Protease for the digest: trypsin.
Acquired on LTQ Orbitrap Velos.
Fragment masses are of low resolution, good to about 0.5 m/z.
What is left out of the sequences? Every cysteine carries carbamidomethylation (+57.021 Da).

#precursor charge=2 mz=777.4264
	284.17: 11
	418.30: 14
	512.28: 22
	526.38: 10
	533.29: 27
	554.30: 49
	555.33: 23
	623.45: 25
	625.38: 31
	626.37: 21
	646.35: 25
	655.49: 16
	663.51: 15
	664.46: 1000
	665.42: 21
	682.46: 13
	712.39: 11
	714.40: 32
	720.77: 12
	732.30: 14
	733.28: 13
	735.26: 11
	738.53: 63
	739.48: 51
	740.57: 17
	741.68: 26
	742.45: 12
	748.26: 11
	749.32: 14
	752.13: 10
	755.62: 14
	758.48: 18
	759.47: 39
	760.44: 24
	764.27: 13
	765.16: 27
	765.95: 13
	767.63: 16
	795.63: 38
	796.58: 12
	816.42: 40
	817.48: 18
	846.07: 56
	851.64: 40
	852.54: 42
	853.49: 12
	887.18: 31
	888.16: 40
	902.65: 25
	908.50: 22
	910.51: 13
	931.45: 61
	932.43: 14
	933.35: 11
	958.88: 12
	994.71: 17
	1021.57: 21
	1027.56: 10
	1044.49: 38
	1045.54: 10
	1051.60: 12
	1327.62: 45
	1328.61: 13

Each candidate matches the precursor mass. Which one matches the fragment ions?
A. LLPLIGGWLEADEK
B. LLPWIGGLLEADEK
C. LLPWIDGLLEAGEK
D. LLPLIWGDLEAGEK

C
Matched ions (b and y): 3 for A, 7 for B, 14 for C and 7 for D.

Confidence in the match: firm
Fragment matches: y5 533.29 | b5 623.45 | y6 646.35 | y12²⁺ 664.46 | b6 738.53 | y7 759.47 | y7 M+1 760.44 | y8 816.42 | y8 M+1 817.48 | b8 908.50 | y9 931.45 | y9 M+1 932.43 | b9 1021.57 | y10 1044.49 | y10 M+1 1045.54 | y12 1327.62 | y12 M+1 1328.61